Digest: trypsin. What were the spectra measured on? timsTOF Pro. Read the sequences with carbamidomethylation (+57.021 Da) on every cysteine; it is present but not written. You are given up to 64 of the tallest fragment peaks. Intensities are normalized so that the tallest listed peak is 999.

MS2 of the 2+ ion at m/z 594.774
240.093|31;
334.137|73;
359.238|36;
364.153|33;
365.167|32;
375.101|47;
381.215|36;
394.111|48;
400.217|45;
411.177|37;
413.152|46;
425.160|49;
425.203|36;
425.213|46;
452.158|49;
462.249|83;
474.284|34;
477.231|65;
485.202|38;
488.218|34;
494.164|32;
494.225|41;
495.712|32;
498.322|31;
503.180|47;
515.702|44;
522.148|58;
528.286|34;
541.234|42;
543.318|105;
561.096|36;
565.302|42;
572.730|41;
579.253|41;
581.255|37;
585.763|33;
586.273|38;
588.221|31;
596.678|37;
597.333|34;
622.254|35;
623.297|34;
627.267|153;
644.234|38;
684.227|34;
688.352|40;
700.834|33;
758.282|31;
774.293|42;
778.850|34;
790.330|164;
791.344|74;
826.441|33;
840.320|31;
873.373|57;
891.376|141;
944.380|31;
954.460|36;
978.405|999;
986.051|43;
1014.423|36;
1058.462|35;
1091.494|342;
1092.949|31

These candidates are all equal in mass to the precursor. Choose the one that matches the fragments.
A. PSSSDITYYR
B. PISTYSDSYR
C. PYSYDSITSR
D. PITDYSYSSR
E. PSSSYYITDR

B.

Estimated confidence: 0.99
Fragment ions: b4-H2O 381.215, y3 425.213, precursor-H2O²⁺ 585.763, y5 627.267, y6 790.330, y7-H2O 873.373, y7 891.376, y8 978.405, b9 1014.423, y9 1091.494